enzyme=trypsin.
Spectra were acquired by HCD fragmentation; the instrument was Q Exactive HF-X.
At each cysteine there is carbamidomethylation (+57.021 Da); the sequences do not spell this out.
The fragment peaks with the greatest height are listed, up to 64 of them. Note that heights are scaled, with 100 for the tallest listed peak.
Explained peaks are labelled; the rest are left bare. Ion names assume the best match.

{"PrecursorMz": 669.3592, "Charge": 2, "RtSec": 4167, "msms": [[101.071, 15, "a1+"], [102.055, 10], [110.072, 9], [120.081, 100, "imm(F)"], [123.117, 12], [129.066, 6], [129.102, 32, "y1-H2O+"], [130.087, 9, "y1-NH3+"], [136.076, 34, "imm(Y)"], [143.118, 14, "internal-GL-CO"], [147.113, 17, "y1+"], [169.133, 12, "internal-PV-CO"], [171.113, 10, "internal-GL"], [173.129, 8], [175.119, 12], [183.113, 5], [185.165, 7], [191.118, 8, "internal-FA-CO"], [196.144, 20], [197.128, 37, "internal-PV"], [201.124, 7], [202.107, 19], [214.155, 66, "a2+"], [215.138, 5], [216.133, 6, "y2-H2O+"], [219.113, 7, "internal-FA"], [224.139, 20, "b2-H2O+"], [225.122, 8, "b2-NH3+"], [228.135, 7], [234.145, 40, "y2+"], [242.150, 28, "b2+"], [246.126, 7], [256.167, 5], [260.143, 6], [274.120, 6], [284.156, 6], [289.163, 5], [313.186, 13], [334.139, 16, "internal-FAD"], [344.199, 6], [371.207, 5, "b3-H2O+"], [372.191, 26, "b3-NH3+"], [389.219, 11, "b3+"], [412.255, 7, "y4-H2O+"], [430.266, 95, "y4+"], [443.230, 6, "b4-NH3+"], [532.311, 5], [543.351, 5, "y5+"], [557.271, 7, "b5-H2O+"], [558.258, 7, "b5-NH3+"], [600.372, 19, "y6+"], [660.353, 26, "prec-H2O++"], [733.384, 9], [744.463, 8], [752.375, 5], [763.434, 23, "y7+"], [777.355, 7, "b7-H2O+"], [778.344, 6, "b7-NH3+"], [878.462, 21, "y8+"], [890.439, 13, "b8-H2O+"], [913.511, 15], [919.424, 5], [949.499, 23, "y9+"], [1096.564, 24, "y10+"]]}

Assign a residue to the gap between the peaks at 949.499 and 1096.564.
Subtraction gives 147.065, which matches the residue mass of phenylalanine (F) (147.068).

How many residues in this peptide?
12 amino acid residues.

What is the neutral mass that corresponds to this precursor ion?
That works out to 1336.704 Da: (m/z − 1.00728) × 2.

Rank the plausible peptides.
QLFADYGLPVSK [confident]

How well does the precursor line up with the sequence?
Using the theoretical m/z of 669.3586, one obtains an error of +0.9 ppm.

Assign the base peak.
The ion observed at m/z 120.081 is imm(F). It represents the immonium ion of phenylalanine.